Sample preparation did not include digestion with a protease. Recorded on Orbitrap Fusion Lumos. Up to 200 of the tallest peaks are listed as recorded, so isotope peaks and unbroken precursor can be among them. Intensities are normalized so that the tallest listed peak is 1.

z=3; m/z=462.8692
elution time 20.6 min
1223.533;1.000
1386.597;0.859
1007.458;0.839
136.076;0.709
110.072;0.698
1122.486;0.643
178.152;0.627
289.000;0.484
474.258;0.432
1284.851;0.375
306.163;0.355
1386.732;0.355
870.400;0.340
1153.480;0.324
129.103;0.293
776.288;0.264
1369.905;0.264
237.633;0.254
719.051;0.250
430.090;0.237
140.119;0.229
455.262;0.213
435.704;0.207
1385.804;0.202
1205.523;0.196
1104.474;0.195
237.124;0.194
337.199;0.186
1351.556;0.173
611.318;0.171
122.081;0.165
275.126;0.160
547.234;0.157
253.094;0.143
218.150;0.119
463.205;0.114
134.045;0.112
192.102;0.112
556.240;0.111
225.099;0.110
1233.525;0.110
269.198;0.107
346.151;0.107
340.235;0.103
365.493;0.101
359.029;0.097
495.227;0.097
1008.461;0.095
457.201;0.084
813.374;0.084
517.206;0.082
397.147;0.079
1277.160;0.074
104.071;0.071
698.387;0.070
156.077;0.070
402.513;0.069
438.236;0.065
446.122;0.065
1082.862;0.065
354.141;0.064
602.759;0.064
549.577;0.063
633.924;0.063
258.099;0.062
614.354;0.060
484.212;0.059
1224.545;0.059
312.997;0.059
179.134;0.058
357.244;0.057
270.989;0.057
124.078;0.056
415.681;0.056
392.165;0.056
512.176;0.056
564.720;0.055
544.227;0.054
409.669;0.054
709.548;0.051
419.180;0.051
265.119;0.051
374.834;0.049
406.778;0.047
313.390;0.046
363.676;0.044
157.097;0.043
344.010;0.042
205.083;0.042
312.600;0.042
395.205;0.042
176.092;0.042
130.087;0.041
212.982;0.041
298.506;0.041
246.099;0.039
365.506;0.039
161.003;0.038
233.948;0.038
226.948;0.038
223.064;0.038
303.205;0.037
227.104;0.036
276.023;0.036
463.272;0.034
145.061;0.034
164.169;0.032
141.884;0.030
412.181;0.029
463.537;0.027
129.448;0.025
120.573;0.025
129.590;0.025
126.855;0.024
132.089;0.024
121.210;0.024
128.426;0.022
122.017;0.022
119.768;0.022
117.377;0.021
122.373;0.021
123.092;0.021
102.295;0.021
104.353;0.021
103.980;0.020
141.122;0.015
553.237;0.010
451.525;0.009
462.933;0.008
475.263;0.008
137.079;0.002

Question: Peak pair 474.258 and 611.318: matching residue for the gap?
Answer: They sit 137.060 apart, and that matches histidine (H) (residue mass 137.059).

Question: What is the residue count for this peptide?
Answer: Length: 11 residues.

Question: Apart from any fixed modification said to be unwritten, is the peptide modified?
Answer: Yes: amidation on the C-terminus.

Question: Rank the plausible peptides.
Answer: YTDHGSDHHYR-[Amidated]
Estimated confidence: 99%

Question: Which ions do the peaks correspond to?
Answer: 110.072 (immonium H); 136.076 (immonium Y); 137.079 (immonium Y isotope); 145.061 (internal GS); 225.099 (internal DH-CO); 237.124 (a2); 237.633 (y3++); 253.094 (internal DH); 265.119 (b2); 275.126 (internal HH); 306.163 (y4++); 337.199 (y2); 354.141 (internal TDH); 363.676 (y5++); 374.834 (y9+++); 397.147 (internal DHGS); 435.704 (y7++); 474.258 (y3); 475.263 (y3 isotope); 495.227 (y8-H2O++); 517.206 (b4); 553.237 (y9-NH3++); 611.318 (y4); 776.288 (b7); 813.374 (y6); 870.400 (y7); 1007.458 (y8); 1008.461 (y8 isotope); 1104.474 (y9-H2O); 1122.486 (y9); 1205.523 (y10-H2O); 1223.533 (y10); 1224.545 (y10 isotope); 1386.597 (parent)